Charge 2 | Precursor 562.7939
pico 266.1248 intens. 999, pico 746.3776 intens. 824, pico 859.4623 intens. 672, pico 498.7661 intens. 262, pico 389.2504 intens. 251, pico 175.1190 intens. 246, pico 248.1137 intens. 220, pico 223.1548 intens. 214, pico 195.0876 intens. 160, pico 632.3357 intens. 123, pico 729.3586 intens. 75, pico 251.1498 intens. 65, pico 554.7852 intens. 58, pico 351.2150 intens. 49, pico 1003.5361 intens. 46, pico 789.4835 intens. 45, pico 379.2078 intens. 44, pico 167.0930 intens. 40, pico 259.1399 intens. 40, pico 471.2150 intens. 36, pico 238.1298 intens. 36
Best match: AGHINQDLTR, 0.99
Chemical formula: C46H77N17O16
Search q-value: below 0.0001
Precursor neutral mass: 1123.573 Da
Residues the ladder does not order: A1-G2, Q6-D7, L8-T9
Peak labels:
b3: 266.1248
y6: 746.3776
y7: 859.4623
y8^2: 498.7661
y3: 389.2504
y1: 175.1190
b3-18: 248.1137
internal HI-28: 223.1548
internal GH: 195.0876
y5: 632.3357
y6-17: 729.3586
internal HI: 251.1498
a4: 351.2150
b4: 379.2078
internal GH-28: 167.0930
y2-17: 259.1399
a3: 238.1298

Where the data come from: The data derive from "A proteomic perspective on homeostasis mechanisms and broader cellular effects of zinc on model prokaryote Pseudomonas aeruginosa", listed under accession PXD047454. The sample analysed here came from Pseudomonas aeruginosa PAO1. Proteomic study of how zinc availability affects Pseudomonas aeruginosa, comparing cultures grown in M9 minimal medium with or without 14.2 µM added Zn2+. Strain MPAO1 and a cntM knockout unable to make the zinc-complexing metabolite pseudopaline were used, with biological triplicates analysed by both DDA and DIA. Cleavage enzyme: trypsin. Instrument | Q Exactive.